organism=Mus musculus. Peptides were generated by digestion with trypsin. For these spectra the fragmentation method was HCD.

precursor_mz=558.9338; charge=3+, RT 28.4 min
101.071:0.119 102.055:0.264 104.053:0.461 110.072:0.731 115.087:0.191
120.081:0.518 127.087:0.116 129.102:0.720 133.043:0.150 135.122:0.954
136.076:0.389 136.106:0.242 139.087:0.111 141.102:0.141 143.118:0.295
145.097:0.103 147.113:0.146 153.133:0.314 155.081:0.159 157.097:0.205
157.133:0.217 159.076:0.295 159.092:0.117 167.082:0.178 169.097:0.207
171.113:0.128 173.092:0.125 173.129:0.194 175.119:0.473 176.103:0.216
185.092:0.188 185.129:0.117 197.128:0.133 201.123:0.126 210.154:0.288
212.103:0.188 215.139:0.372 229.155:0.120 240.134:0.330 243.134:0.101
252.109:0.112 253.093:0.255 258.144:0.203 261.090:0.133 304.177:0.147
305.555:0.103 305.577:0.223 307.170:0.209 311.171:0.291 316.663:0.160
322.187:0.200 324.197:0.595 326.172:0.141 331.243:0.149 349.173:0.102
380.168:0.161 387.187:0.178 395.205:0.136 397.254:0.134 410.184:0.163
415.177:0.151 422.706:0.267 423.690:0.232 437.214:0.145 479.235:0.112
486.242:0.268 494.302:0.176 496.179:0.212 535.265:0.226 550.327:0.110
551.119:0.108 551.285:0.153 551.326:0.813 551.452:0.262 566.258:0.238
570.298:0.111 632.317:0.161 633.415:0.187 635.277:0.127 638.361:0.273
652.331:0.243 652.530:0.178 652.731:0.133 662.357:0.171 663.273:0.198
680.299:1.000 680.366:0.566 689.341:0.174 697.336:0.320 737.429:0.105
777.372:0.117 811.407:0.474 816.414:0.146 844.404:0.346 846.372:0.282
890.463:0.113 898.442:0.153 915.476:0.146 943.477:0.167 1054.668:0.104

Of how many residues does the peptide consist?
The peptide is 16 residues long.

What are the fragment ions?
imm(E) 102.055; imm(M) 104.053; imm(H) 110.072; y1-H2O 135.122; y1-NH3 136.106; y1 153.133; a2 157.133; b2 185.129; y2 210.154; b3-H2O 304.177; y3-NH3 307.170; b3 322.187; y3 324.197; b8-H2O++ 423.690; b4 437.214; y5 494.302; int. HDEN 496.179; y6 551.326; b5 566.258; y7-H2O 662.357; b6-NH3 663.273; b6 680.299; y7 680.366; y8 811.407; b8-H2O 846.372; y9 898.442

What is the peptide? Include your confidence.
1) AIHDENPSMEGGINGK(+6.02) (firm, 99%)

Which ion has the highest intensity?
The ion b6 accounts for m/z 680.299: the first 6 residues (AIHDEN), charge 1+.

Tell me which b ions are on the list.
b2, b3, b4, b5 and b6.

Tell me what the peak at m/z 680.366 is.
The ion y7 accounts for m/z 680.366: the last 7 residues (EGGINGK), charge 1+.